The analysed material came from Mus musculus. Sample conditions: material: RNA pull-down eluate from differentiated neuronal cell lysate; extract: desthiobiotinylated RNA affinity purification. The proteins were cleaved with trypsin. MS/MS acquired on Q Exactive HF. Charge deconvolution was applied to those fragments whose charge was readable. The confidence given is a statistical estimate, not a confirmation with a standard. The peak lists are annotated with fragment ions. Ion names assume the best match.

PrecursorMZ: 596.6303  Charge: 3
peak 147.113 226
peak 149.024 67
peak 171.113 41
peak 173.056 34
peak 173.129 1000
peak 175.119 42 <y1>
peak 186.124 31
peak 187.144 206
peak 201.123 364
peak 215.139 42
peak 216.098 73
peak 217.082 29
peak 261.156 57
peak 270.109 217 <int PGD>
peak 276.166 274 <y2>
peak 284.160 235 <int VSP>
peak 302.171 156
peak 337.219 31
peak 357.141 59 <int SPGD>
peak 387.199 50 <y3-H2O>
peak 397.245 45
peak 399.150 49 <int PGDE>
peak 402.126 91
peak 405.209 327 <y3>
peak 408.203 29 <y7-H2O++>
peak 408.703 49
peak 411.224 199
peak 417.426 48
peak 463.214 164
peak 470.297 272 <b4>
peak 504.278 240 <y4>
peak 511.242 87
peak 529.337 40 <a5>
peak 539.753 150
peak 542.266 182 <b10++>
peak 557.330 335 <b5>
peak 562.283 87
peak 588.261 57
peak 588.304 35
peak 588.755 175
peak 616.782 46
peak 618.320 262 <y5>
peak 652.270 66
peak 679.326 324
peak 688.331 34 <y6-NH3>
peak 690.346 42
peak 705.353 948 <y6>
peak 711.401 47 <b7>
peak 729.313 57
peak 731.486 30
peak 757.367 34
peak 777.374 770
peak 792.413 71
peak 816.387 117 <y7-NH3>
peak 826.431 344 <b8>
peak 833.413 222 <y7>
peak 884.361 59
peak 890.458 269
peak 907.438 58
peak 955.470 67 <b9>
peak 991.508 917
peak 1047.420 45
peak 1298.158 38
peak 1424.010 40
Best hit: KLEVSPGDEQSNVETR
Certainty: near certain
Mods: none
Elemental formula: C73H122N22O30
Calculated mass: 1786.8697 Da
Precursor error: -0.4 ppm
Intensity explained: 41%
Backbone bonds with an ion: 11 of 15
Species: Mus musculus
Measured neutral mass: 1786.869 Da